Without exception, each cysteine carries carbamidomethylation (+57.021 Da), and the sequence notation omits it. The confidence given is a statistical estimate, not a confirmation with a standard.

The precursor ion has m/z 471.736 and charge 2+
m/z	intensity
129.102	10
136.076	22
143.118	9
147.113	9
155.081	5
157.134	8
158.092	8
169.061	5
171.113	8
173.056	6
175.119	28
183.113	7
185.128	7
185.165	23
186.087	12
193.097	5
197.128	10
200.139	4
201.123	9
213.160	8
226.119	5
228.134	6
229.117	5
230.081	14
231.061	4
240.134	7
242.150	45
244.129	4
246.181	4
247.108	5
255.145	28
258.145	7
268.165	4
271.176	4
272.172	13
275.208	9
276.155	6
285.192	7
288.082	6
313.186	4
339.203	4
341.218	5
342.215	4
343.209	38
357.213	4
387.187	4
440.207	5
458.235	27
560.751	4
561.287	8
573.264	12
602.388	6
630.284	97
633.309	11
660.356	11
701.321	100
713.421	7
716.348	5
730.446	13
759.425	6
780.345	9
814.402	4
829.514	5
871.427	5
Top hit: AGLAGDDAPR (99%)
Modified residues: none
Intensity explained: 59%
Fragment annotation: internal GL-CO (143.118); internal LA-CO (157.134); y1-NH3 (158.092); internal GL (171.113); internal GD (173.056); y1 (175.119); internal LA (185.128); internal DD (231.061); b3 (242.150); y2-NH3 (255.145); y2 (272.172); a4 (285.192); internal GDD (288.082); b4 (313.186); y3 (343.209); y4 (458.235); y5 (573.264); y6 (630.284); y7 (701.321); y8 (814.402); y9 (871.427)

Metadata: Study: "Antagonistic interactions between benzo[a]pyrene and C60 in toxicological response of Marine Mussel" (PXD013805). Organism(s): Mytilus galloprovincialis. Sample details: material: digestive gland. The digesting enzyme was trypsin. The spectra were recorded on LTQ Orbitrap Velos.